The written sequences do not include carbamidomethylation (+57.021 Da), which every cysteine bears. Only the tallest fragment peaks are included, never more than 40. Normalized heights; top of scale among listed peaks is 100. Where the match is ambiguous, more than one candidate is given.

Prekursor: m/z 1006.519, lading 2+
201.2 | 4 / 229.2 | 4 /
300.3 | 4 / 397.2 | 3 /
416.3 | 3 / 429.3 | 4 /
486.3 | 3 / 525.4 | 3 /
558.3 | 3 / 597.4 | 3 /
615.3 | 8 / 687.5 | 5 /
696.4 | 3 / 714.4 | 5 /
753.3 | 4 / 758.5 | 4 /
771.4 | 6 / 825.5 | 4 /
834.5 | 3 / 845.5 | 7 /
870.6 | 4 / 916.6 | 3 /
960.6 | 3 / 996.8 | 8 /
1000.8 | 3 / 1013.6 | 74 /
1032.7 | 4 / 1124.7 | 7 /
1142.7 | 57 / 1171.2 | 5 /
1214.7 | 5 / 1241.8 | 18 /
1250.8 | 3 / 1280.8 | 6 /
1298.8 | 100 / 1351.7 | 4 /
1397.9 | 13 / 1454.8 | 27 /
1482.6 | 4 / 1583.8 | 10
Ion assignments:
a2: 201.2
b2: 229.2
b3: 300.3
y4: 416.3
b4: 429.3
b5: 558.3
b6-H2O: 597.4
b6: 615.3
y7: 687.5
b7-H2O: 696.4
b7: 714.4
b8-H2O: 753.3
y8: 758.5
b8: 771.4
y9: 845.5
b9: 870.6
y10: 916.6
y11: 1013.6
y12-H2O: 1124.7
y12: 1142.7
y13: 1241.8
y14-H2O: 1280.8
y14: 1298.8
y15: 1397.9
y16: 1454.8
y17: 1583.8
Candidate: DLAEEGVGVEPASAASLAGLR
How sure: confident, 99%
Not ruled out: none in contention
Modifications: none; Molecular formula: C85H142N24O32; Cleavages seen: 14 of 20; Order not shown by the fragments: D1-L2, A15-L17, A18-R21

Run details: Experimental condition: run type: fraction series; organism: Candidatus Nanohaloarchaeum antarcticus with Halorubrum lacusprofundi (enrichment co-culture); material: cells (whole cell protein extract); extract: SDS-PAGE gel slice, in-gel trypsin digest; fraction: gel slice 52-95 kDa. Enzymatic digestion was performed using trypsin. Mass spectrometer used: Orbitrap Fusion Lumos. MS2 resolution: low (0.5 m/z tolerance).